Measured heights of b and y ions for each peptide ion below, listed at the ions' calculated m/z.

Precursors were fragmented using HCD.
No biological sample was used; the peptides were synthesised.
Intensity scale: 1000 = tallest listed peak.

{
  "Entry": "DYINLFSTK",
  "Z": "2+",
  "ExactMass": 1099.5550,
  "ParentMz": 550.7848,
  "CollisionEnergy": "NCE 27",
  "peaks": {"822.472": [770, "y7"], "709.388": [870, "y6"], "619.309": [40, "b5"], "595.345": [190, "y5"], "506.225": [60, "b4"], "493.271": [20, "y8^2"], "482.261": [280, "y4"], "411.740": [100, "y7^2"], "392.182": [110, "b3"], "335.193": [260, "y3"], "279.098": [1000, "b2"], "248.160": [80, "y2"], "147.113": [50, "y1"]}
}

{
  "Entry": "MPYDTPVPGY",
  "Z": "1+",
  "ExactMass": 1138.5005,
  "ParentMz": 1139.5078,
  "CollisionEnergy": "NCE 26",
  "peaks": {"1008.467": [30, "y9"], "958.434": [40, "b9"], "901.412": [10, "b8"], "804.360": [1000, "b7"], "705.291": [80, "b6"], "633.324": [60, "y6"], "608.238": [420, "b5"], "532.277": [220, "y5"], "507.191": [100, "b4"], "392.164": [50, "b3"], "336.155": [550, "y3"], "229.101": [10, "b2"]}
}

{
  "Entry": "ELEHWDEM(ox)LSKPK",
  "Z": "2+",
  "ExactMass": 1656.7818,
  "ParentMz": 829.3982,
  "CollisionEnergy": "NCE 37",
  "peaks": {"1149.561": [50, "y9"], "1086.420": [30, "b8"], "963.482": [50, "y8"], "939.384": [140, "b7"], "810.342": [100, "b6"], "695.315": [100, "b5"], "643.814": [50, "y10^2"], "572.377": [40, "y5"], "509.235": [200, "b4"], "459.293": [70, "y4"], "372.261": [70, "y3"], "244.166": [1000, "y2"], "243.134": [100, "b2"], "147.113": [180, "y1"]}
}

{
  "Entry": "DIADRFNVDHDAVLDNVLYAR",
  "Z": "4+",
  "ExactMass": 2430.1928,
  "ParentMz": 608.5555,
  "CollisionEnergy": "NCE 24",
  "peaks": {"1046.490": [20, "b9"], "955.456": [230, "b17^2"], "931.463": [10, "b8"], "905.921": [940, "b16^2"], "848.900": [420, "b15^2"], "791.386": [190, "b14^2"], "735.415": [20, "y6"], "735.035": [30, "y19^3"], "734.844": [420, "b13^2"], "729.355": [30, "b19^3"], "685.310": [120, "b12^2"], "649.792": [30, "b11^2"], "637.306": [30, "b17^3"], "621.372": [70, "y5"], "566.269": [20, "b15^3"], "522.303": [1000, "y4"], "409.219": [680, "y3"], "311.190": [10, "y5^2"], "261.655": [90, "y4^2"], "246.156": [80, "y2"], "229.118": [60, "b2"], "205.113": [20, "y3^2"], "175.119": [40, "y1"]}
}

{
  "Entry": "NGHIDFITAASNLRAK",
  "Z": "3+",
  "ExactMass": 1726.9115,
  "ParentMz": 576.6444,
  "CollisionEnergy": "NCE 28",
  "peaks": {"931.532": [475, "y9"], "898.442": [242, "b8"], "830.484": [555, "y8"], "797.394": [404, "b7"], "778.931": [212, "y14^2"], "759.447": [848, "y7"], "710.401": [707, "y13^2"], "688.410": [1000, "y6"], "684.310": [778, "b6"], "653.859": [293, "y12^2"], "601.378": [232, "y5"], "537.242": [131, "b5"], "487.335": [283, "y4"], "485.243": [91, "b9^2"], "466.270": [545, "y9^2"], "449.725": [394, "b8^2"], "422.215": [172, "b4"], "415.746": [424, "y8^2"], "380.227": [303, "y7^2"], "344.709": [303, "y6^2"], "309.131": [464, "b3"], "147.113": [868, "y1"]}
}

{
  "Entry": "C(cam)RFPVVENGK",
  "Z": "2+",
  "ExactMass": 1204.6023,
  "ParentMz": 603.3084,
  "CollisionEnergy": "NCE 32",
  "peaks": {"1059.504": [235, "b9"], "1002.483": [353, "b8"], "888.440": [941, "b7"], "759.397": [941, "b6"], "742.409": [177, "y7"], "660.329": [882, "b5"], "546.288": [235, "y5"], "530.256": [118, "b9^2"], "464.207": [294, "b3"], "447.220": [235, "y4"], "380.202": [59, "b6^2"], "330.668": [59, "b5^2"], "318.177": [765, "y3"], "317.139": [235, "b2"], "204.134": [1000, "y2"], "147.113": [529, "y1"]}
}

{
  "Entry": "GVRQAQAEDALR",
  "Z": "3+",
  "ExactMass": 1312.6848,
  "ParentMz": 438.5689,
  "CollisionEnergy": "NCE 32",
  "peaks": {"802.405": [50, "y7"], "711.390": [140, "b7"], "674.347": [950, "y6"], "640.353": [370, "b6"], "603.310": [750, "y5"], "579.305": [260, "y10^2"], "512.294": [480, "b5"], "474.267": [1000, "y4"], "441.257": [280, "b4"], "359.240": [860, "y3"], "356.198": [90, "b7^2"], "320.680": [50, "b6^2"], "313.198": [190, "b3"], "288.203": [240, "y2"], "256.651": [150, "b5^2"], "180.124": [30, "y3^2"], "175.119": [720, "y1"], "157.097": [80, "b2"]}
}

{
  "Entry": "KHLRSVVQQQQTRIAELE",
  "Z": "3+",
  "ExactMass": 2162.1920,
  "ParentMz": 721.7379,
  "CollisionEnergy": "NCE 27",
  "peaks": {"1343.691": [20, "y11"], "1215.633": [40, "y10"], "1087.574": [80, "y9"], "1076.632": [20, "b9"], "1018.056": [180, "y17^2"], "1008.577": [280, "b17^2"], "959.516": [140, "y8"], "952.035": [1000, "b16^2"], "949.526": [170, "y16^2"], "948.574": [80, "b8"], "892.984": [40, "y15^2"], "887.513": [220, "b15^2"], "851.995": [80, "b14^2"], "831.457": [110, "y7"], "820.515": [90, "b7"], "795.453": [110, "b13^2"], "730.409": [40, "y6"], "717.402": [30, "b12^2"], "672.349": [20, "y11^2"], "666.878": [90, "b11^2"], "608.320": [10, "y10^2"], "602.849": [190, "b10^2"], "538.820": [170, "b9^2"], "474.791": [210, "b8^2"], "461.224": [20, "y4"], "410.761": [100, "b7^2"], "390.187": [30, "y3"], "379.245": [20, "b3"], "361.227": [50, "b6^2"], "266.161": [40, "b2"], "261.145": [360, "y2"], "148.060": [380, "y1"]}
}

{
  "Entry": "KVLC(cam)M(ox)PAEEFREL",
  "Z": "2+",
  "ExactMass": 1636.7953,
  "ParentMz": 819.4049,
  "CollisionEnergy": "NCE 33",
  "peaks": {"1410.639": [34, "y11"], "1297.555": [57, "y10"], "1137.525": [80, "y9"], "990.489": [1000, "y8"], "893.436": [80, "y7"], "822.399": [91, "y6"], "745.374": [23, "b6"], "693.357": [159, "y5"], "689.336": [23, "b11^2"], "649.281": [34, "y10^2"], "648.321": [45, "b5"], "569.266": [34, "y9^2"], "564.314": [318, "y4"], "501.285": [68, "b4"], "495.748": [68, "y8^2"], "417.246": [68, "y3"], "373.190": [68, "b6^2"], "341.255": [171, "b3"], "228.171": [159, "b2"]}
}

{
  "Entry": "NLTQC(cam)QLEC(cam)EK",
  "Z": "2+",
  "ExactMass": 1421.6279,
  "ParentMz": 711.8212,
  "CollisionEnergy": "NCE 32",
  "peaks": {"1195.508": [960, "y9"], "1094.460": [420, "y8"], "966.402": [1000, "y7"], "806.371": [310, "y6"], "678.313": [470, "y5"], "565.229": [530, "y4"], "547.734": [40, "y8^2"], "483.705": [60, "y7^2"], "436.186": [630, "y3"], "329.182": [150, "b3"], "276.155": [110, "y2"], "228.134": [570, "b2"], "147.113": [170, "y1"]}
}

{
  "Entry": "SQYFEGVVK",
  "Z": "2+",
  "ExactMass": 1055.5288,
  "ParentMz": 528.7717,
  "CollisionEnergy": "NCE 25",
  "peaks": {"841.445": [930, "y7"], "678.382": [290, "y6"], "531.314": [100, "y5"], "485.256": [30, "y8^2"], "421.226": [30, "y7^2"], "402.271": [80, "y4"], "379.161": [110, "b3"], "246.181": [60, "y2"], "216.098": [1000, "b2"], "147.113": [50, "y1"]}
}

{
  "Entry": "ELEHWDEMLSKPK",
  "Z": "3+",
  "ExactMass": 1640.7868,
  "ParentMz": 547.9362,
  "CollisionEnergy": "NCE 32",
  "peaks": {"1133.566": [40, "y9"], "1070.425": [100, "b8"], "947.487": [40, "y8"], "939.384": [300, "b7"], "832.460": [60, "y7"], "810.342": [100, "b6"], "756.879": [40, "y12^2"], "748.348": [20, "b12^2"], "703.417": [220, "y6"], "700.337": [80, "y11^2"], "695.315": [40, "b5"], "635.816": [110, "y10^2"], "572.377": [890, "y5"], "567.287": [30, "y9^2"], "509.235": [50, "b4"], "474.247": [10, "y8^2"], "470.196": [20, "b7^2"], "459.293": [1000, "y4"], "416.733": [20, "y7^2"], "372.261": [130, "y3"], "352.212": [80, "y6^2"], "286.692": [130, "y5^2"], "244.166": [980, "y2"], "243.134": [50, "b2"], "230.150": [40, "y4^2"], "147.113": [120, "y1"]}
}